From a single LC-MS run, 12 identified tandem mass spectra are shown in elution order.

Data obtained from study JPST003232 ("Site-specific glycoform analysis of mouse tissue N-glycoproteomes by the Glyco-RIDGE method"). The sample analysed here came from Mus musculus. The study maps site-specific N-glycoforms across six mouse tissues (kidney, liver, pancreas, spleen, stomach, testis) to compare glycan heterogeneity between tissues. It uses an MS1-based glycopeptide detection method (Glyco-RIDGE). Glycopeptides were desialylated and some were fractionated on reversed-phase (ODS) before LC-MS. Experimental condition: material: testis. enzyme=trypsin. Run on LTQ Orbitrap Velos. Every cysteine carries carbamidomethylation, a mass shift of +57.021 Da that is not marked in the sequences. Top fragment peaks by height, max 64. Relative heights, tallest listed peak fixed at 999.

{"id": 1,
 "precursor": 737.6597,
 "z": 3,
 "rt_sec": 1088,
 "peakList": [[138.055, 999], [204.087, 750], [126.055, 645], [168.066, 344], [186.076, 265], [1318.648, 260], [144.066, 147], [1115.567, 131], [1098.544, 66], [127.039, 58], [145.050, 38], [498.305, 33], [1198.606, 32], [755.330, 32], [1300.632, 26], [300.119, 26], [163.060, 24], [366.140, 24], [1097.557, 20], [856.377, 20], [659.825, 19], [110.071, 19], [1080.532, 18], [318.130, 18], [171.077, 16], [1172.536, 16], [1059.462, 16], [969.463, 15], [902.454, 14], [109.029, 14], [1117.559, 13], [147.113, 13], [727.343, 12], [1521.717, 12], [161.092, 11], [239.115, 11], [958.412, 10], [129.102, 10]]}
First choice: STEVSN(HexNAc3Hex3)HTLK (90%)
Formula: C88H147N17O48
Annotation:
* 110.071 = imm H
* 129.102 = y1-H2O
* 138.055 = HexNAc fragment oxonium
* 144.066 = HexNAc fragment oxonium
* 147.113 = y1
* 161.092 = a2
* 168.066 = HexNAc-2H2O oxonium
* 171.077 = b2-H2O
* 186.076 = HexNAc-H2O oxonium
* 204.087 = HexNAc oxonium
* 239.115 = HT internal
* 300.119 = b3-H2O
* 318.130 = b3
* 366.140 = HexHexNAc oxonium
* 498.305 = y4
* 659.825 = Y1 2+
* 727.343 = a7
* 755.330 = b7
* 856.377 = b8
* 969.463 = b9
* 1115.567 = Y0
* 1318.648 = Y1
* 1521.717 = Y2

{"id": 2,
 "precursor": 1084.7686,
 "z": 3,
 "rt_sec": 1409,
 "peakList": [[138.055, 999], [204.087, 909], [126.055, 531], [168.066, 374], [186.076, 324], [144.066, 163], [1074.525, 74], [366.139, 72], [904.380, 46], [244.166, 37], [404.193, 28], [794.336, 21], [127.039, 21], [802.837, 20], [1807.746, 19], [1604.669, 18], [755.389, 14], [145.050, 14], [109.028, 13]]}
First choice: GSCNTESNHTLCPK carrying about 1648 Da of N-glycan of unsettled composition (90%)
Annotation:
* 138.055 = HexNAc fragment oxonium
* 144.066 = HexNAc fragment oxonium
* 168.066 = HexNAc-2H2O oxonium
* 186.076 = HexNAc-H2O oxonium
* 204.087 = HexNAc oxonium
* 244.166 = y2
* 366.139 = HexHexNAc oxonium
* 404.193 = y3
* 755.389 = y6
* 802.837 = Y0 2+
* 904.380 = Y1 2+
* 1604.669 = Y0
* 1807.746 = Y1

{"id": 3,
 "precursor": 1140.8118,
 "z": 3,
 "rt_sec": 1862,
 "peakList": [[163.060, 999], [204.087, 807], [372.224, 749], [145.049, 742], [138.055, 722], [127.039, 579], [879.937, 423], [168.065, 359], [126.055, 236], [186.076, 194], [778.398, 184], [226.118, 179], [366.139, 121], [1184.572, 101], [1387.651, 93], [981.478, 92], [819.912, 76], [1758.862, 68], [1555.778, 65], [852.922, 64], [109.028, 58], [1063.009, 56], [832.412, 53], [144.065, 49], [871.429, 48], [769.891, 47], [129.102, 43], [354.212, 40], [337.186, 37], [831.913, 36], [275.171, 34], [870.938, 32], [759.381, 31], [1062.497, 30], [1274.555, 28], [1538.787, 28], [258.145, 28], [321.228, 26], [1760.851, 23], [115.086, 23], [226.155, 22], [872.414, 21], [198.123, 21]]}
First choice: KPLN(HexNAc2Hex9)NTENCIPQK (90%)
Formula: C135H226N22O77S
Annotation:
* 129.102 = y1-H2O
* 138.055 = HexNAc fragment oxonium
* 144.065 = HexNAc fragment oxonium
* 168.065 = HexNAc-2H2O oxonium
* 186.076 = HexNAc-H2O oxonium
* 198.123 = PQ-CO internal
* 204.087 = HexNAc oxonium
* 226.118 = PQ internal
* 226.155 = b2
* 258.145 = y2-NH3
* 275.171 = y2
* 321.228 = b3-H2O
* 354.212 = y3-H2O
* 366.139 = HexHexNAc oxonium
* 372.224 = y3
* 759.381 = y6
* 778.398 = Y0 2+
* 879.937 = Y1 2+
* 981.478 = Y2 2+
* 1062.497 = Y3 2+
* 1184.572 = b10
* 1555.778 = Y0
* 1758.862 = Y1

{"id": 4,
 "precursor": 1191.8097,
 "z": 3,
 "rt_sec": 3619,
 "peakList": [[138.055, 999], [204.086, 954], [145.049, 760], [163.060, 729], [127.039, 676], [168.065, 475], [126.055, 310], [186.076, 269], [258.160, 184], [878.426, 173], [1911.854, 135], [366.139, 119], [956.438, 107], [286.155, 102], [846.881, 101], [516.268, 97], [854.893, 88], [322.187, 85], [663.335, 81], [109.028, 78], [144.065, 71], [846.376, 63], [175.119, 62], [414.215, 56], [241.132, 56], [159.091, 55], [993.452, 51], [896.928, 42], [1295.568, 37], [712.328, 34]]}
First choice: WVQSTN(HexNAc2Hex9)DSQFGHFR (90%)
Formula: C146H221N25O78
Annotation:
* 138.055 = HexNAc fragment oxonium
* 144.065 = HexNAc fragment oxonium
* 159.091 = imm W
* 168.065 = HexNAc-2H2O oxonium
* 175.119 = y1
* 186.076 = HexNAc-H2O oxonium
* 204.086 = HexNAc oxonium
* 258.160 = a2
* 286.155 = b2
* 322.187 = y2
* 366.139 = HexHexNAc oxonium
* 414.215 = b3
* 516.268 = y4
* 663.335 = y5
* 712.328 = y12 2+
* 854.893 = Y0 2+
* 878.426 = y7
* 956.438 = Y1 2+
* 993.452 = y8
* 1295.568 = y11
* 1911.854 = Y1

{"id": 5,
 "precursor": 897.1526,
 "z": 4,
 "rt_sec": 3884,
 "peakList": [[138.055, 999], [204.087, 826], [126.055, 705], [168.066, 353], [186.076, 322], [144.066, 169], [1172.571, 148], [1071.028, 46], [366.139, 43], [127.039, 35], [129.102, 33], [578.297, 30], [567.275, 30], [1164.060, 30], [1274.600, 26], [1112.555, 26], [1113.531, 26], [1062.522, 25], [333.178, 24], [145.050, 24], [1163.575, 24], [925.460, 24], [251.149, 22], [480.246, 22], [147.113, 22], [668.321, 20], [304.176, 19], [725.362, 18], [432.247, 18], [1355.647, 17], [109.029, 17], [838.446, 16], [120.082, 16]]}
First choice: FRHHFYTNISGLTSFGEK with an N-glycan of about 1445 Da, composition not settled (90%)
Annotation:
* 120.082 = imm F
* 129.102 = y1-H2O
* 138.055 = HexNAc fragment oxonium
* 144.066 = HexNAc fragment oxonium
* 147.113 = y1
* 168.066 = HexNAc-2H2O oxonium
* 186.076 = HexNAc-H2O oxonium
* 204.087 = HexNAc oxonium
* 304.176 = b2
* 333.178 = y3
* 366.139 = HexHexNAc oxonium
* 480.246 = y4
* 567.275 = y5
* 578.297 = b4
* 668.321 = y6
* 725.362 = b5
* 925.460 = y9
* 1071.028 = Y0 2+
* 1172.571 = Y1 2+

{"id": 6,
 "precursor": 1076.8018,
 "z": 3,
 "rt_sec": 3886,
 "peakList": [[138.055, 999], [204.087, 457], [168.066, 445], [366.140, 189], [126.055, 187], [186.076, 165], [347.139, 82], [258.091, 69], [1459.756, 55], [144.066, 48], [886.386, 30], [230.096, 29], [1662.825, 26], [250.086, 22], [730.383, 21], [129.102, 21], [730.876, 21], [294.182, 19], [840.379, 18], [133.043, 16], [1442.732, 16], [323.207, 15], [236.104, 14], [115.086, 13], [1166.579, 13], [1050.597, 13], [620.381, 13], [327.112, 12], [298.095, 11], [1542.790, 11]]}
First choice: NGTHTLTDINVFK, glycosylated (about 1769 Da of glycan, composition uncertain) (90%)
Annotation:
* 129.102 = y1-H2O
* 138.055 = HexNAc fragment oxonium
* 144.066 = HexNAc fragment oxonium
* 168.066 = HexNAc-2H2O oxonium
* 186.076 = HexNAc-H2O oxonium
* 204.087 = HexNAc oxonium
* 294.182 = y2
* 366.140 = HexHexNAc oxonium
* 620.381 = y5
* 730.383 = Y0 2+
* 840.379 = b8
* 1050.597 = y9
* 1166.579 = b11
* 1459.756 = Y0
* 1662.825 = Y1

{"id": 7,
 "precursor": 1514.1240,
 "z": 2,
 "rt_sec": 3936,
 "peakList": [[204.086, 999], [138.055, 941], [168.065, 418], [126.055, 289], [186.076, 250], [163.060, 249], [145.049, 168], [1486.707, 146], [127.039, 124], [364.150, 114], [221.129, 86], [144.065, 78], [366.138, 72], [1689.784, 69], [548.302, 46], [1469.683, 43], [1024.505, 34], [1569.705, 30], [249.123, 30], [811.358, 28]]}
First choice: TFDVSNFQN(HexNAc2Hex7)SSIK (90%)
Formula: C123H195N19O68
Annotation:
* 138.055 = HexNAc fragment oxonium
* 144.065 = HexNAc fragment oxonium
* 168.065 = HexNAc-2H2O oxonium
* 186.076 = HexNAc-H2O oxonium
* 204.086 = HexNAc oxonium
* 221.129 = a2
* 249.123 = b2
* 364.150 = b3
* 366.138 = HexHexNAc oxonium
* 548.302 = y5
* 811.358 = b7
* 1024.505 = y9
* 1486.707 = Y0
* 1689.784 = Y1

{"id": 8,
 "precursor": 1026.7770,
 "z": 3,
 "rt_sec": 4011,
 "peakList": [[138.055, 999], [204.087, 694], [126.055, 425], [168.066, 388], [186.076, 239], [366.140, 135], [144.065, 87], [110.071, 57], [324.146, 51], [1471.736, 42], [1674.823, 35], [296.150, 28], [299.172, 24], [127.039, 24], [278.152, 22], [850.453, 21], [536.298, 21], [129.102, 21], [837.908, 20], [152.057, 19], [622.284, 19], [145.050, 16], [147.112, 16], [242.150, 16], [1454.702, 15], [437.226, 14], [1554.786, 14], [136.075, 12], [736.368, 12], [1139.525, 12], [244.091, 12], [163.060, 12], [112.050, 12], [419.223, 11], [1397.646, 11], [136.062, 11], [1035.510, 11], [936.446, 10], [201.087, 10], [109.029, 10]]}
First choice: HWLVSNITGADMK plus an N-glycan near 1607 Da; its composition is open (90%)
Annotation:
* 110.071 = imm H
* 129.102 = y1-H2O
* 138.055 = HexNAc fragment oxonium
* 144.065 = HexNAc fragment oxonium
* 147.112 = y1
* 168.066 = HexNAc-2H2O oxonium
* 186.076 = HexNAc-H2O oxonium
* 204.087 = HexNAc oxonium
* 244.091 = GAD internal
* 278.152 = y2
* 296.150 = a2
* 324.146 = b2
* 366.140 = HexHexNAc oxonium
* 419.223 = b3-H2O
* 437.226 = b3
* 536.298 = b4
* 622.284 = y6
* 736.368 = Y0 2+
* 837.908 = Y1 2+
* 850.453 = b7
* 936.446 = y9
* 1035.510 = y10
* 1471.736 = Y0
* 1674.823 = Y1

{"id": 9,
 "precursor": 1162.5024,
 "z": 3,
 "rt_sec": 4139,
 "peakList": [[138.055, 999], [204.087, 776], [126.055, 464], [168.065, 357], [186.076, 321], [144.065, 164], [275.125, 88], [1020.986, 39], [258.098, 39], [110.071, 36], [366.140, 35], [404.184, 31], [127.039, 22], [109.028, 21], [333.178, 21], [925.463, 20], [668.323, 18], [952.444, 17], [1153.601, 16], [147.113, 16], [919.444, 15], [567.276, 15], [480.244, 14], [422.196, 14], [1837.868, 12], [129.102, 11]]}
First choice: HHFYTNISGLTSFGEK, glycosylated (about 1648 Da of glycan, composition uncertain) (90%)
Annotation:
* 110.071 = imm H
* 129.102 = y1-H2O
* 138.055 = HexNAc fragment oxonium
* 144.065 = HexNAc fragment oxonium
* 147.113 = y1
* 168.065 = HexNAc-2H2O oxonium
* 186.076 = HexNAc-H2O oxonium
* 204.087 = HexNAc oxonium
* 275.125 = b2
* 333.178 = y3
* 366.140 = HexHexNAc oxonium
* 404.184 = b3-H2O
* 422.196 = b3
* 480.244 = y4
* 567.276 = y5
* 668.323 = y6
* 919.444 = Y0 2+
* 925.463 = y9
* 1020.986 = Y1 2+
* 1837.868 = Y0

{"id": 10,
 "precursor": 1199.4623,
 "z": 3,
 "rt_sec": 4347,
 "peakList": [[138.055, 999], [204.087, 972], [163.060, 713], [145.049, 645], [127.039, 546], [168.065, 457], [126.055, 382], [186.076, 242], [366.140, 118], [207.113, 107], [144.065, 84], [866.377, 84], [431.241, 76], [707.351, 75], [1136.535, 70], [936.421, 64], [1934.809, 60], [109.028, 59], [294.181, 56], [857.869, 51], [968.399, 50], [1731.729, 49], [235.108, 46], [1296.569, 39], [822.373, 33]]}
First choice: SFSN(HexNAc2Hex9)CSLNDFEHFK (90%)
Formula: C146H222N22O80S
Annotation:
* 138.055 = HexNAc fragment oxonium
* 144.065 = HexNAc fragment oxonium
* 168.065 = HexNAc-2H2O oxonium
* 186.076 = HexNAc-H2O oxonium
* 204.087 = HexNAc oxonium
* 207.113 = a2
* 235.108 = b2
* 294.181 = y2
* 366.140 = HexHexNAc oxonium
* 431.241 = y3
* 707.351 = y5
* 822.373 = y6
* 866.377 = Y0 2+
* 936.421 = y7
* 1136.535 = y9
* 1296.569 = y10
* 1731.729 = Y0
* 1934.809 = Y1

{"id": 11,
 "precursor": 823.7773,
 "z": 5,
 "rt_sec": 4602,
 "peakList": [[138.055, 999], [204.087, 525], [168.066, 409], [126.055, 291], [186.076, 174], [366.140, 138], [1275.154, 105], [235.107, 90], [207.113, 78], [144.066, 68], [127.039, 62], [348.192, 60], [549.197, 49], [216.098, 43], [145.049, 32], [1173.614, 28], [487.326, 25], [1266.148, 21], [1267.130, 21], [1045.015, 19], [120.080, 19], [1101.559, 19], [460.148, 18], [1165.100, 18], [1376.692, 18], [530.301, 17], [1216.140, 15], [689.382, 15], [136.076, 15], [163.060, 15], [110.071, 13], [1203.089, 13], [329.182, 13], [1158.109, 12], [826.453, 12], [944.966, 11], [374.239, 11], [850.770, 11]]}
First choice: SFLLSLAALHDNHTHSDIQVK carrying about 1769 Da of N-glycan of unsettled composition (90%)
Annotation:
* 110.071 = imm H
* 120.080 = imm F
* 138.055 = HexNAc fragment oxonium
* 144.066 = HexNAc fragment oxonium
* 168.066 = HexNAc-2H2O oxonium
* 186.076 = HexNAc-H2O oxonium
* 204.087 = HexNAc oxonium
* 207.113 = a2
* 235.107 = b2
* 348.192 = b3
* 366.140 = HexHexNAc oxonium
* 374.239 = y3
* 487.326 = y4
* 530.301 = b5-H2O
* 689.382 = y6
* 1173.614 = Y0 2+
* 1275.154 = Y1 2+
* 1376.692 = Y2 2+

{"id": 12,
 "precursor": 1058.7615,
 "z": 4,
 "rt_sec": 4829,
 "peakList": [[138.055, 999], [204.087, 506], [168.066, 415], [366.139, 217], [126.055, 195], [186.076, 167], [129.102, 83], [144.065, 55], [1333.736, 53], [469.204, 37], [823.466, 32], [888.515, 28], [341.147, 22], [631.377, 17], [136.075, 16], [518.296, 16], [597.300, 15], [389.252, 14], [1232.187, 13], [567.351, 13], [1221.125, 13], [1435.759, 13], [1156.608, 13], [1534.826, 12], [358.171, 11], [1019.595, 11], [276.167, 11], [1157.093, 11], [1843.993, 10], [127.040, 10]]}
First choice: LLKPDQQPVILTNDSAVLEITR, glycosylated (about 1769 Da of glycan, composition uncertain) (90%)
Annotation:
* 138.055 = HexNAc fragment oxonium
* 144.065 = HexNAc fragment oxonium
* 168.066 = HexNAc-2H2O oxonium
* 186.076 = HexNAc-H2O oxonium
* 204.087 = HexNAc oxonium
* 276.167 = y2
* 341.147 = PDQ internal
* 366.139 = HexHexNAc oxonium
* 389.252 = y3
* 469.204 = PDQQ internal
* 518.296 = y4
* 567.351 = b5
* 631.377 = y5
* 823.466 = b7
* 888.515 = y8
* 1019.595 = b9
* 1232.187 = Y0 2+
* 1333.736 = Y1 2+